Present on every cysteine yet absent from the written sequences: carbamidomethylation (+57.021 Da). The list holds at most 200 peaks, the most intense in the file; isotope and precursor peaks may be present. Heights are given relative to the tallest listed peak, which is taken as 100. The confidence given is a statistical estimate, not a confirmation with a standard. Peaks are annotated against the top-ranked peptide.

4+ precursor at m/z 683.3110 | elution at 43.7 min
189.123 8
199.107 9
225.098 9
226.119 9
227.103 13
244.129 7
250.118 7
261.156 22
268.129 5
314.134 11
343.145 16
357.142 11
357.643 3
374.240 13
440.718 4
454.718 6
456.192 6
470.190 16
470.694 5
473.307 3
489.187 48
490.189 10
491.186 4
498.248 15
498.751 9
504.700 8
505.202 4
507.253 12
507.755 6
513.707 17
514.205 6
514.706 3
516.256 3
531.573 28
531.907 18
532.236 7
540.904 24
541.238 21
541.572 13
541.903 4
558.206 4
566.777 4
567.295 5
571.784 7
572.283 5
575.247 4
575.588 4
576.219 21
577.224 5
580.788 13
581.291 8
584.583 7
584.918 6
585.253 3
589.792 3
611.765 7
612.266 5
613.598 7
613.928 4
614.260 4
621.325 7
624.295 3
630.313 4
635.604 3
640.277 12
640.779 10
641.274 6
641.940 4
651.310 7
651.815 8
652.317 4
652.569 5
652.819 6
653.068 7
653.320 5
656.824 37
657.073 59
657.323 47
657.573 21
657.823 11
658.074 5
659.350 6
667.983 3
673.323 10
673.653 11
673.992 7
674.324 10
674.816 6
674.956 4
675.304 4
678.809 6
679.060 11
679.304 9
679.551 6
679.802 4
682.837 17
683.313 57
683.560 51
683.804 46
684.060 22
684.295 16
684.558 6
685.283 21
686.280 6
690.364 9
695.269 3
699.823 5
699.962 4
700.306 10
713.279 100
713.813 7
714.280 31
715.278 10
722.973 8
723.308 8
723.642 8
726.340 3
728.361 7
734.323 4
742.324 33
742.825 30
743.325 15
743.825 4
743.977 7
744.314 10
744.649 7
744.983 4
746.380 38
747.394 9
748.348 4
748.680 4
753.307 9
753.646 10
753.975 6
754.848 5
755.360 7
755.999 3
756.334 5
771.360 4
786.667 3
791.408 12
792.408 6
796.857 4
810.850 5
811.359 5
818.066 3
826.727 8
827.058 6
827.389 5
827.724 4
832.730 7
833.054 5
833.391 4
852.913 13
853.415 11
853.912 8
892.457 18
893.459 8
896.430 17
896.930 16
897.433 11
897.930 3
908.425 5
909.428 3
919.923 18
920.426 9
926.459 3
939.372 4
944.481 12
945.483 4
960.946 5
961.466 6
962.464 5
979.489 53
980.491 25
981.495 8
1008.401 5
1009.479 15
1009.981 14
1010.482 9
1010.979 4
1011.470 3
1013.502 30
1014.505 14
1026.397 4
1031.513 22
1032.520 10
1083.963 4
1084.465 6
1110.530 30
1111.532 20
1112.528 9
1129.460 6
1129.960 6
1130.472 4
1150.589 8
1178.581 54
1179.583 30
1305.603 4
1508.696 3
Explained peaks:
m/z 261.156: y2 +NK
m/z 374.240: y3 +L
m/z 473.307: y4 +V
m/z 690.364: y6 +GC
m/z 791.408: y7 +T
m/z 892.457: y8 +T
m/z 979.489: y9 +S
m/z 1110.530: y10 +M
m/z 624.295: y11²⁺ +H
m/z 726.340: y13²⁺ +FG
m/z 1508.696: y14 +G
m/z 754.848: y14²⁺
m/z 852.913: y16²⁺ +PV
m/z 896.430: y17²⁺ +S
m/z 960.946: y18²⁺ +E
m/z 1009.479: y19²⁺ +P
m/z 673.323: y19³⁺
m/z 489.187: b4
m/z 576.219: b5 +S
m/z 713.279: b6 +H
m/z 357.142: b6²⁺
m/z 939.372: b8 +PE
m/z 470.190: b8²⁺
m/z 1026.397: b9 +S
m/z 513.707: b9²⁺
m/z 611.765: b11²⁺ +PV
m/z 640.277: b12²⁺ +G
m/z 713.813: b13²⁺ +F
m/z 742.324: b14²⁺ +G
m/z 810.850: b15²⁺ +H
m/z 540.904: b15³⁺
m/z 584.583: b16³⁺ +M
m/z 613.598: b17³⁺ +S
m/z 699.962: b20³⁺ +TTG
m/z 1129.460: b21²⁺ +C
m/z 753.307: b21³⁺
m/z 244.129: y2-NH3
m/z 558.206: b5-H2O
m/z 695.269: b6-H2O
m/z 1008.401: b9-H2O
m/z 504.700: b9-H2O²⁺
m/z 685.283: a6
m/z 678.809: p-H2O⁴⁺
m/z 679.060: p-NH3⁴⁺
m/z 683.313: p⁴⁺
m/z 199.107: internal PE-CO
m/z 225.098: internal SH
m/z 227.103: internal PE
m/z 314.134: internal PES
m/z 357.643: b6²⁺ iso1
m/z 470.694: b8²⁺ iso1
m/z 490.189: b4 iso1
m/z 505.202: b9-H2O²⁺ iso1
m/z 514.205: b9²⁺ iso1
m/z 514.706: b9²⁺ iso2
m/z 541.238: b15³⁺ iso1
m/z 541.572: b15³⁺ iso2
m/z 541.903: b15³⁺ iso3
m/z 577.224: b5 iso1
m/z 584.918: b16³⁺ iso1
m/z 585.253: b16³⁺ iso2
m/z 612.266: b11²⁺ iso1
m/z 613.928: b17³⁺ iso1
m/z 614.260: b17³⁺ iso2
m/z 640.779: b12²⁺ iso1
m/z 673.653: y19³⁺ iso1
m/z 673.992: y19³⁺ iso2
m/z 674.324: y19³⁺ iso3
m/z 683.560: p⁴⁺ iso1
m/z 686.280: a6 iso1
m/z 714.280: b6 iso1
m/z 715.278: b6 iso2
m/z 742.825: b14²⁺ iso1
m/z 743.325: b14²⁺ iso2
m/z 743.825: b14²⁺ iso3
m/z 753.646: b21³⁺ iso1
m/z 753.975: b21³⁺ iso2
m/z 792.408: y7 iso1
m/z 853.415: y16²⁺ iso1
m/z 853.912: y16²⁺ iso2
m/z 893.459: y8 iso1
m/z 896.930: y17²⁺ iso1
m/z 897.433: y17²⁺ iso2
m/z 897.930: y17²⁺ iso3
m/z 980.491: y9 iso1
m/z 981.495: y9 iso2
m/z 1009.981: y19²⁺ iso1
m/z 1010.482: y19²⁺ iso2
m/z 1010.979: y19²⁺ iso3
m/z 1111.532: y10 iso1
m/z 1112.528: y10 iso2
m/z 1129.960: b21²⁺ iso1
m/z 1130.472: b21²⁺ iso2
ID: RCGDSHPESPVGFGHMSTTGCVLNK
Reliability: high
PTMs: only the fixed ones; Molecular formula: C112H176N36O38S3; Source protein: Choline/ethanolaminephosphotransferase 1 (CEPT1, Q9Y6K0); Protein positions: 10-34; Precursor neutral mass: 2729.215 Da

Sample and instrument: Material from Homo sapiens was analysed. Sample details: strain: U2OS; treatment: untreated; time: 0 h; extract: His10-SUMO-2 conjugate purification (denaturing). Enzyme used for proteolysis: trypsin. The experiment used HCD for fragmentation.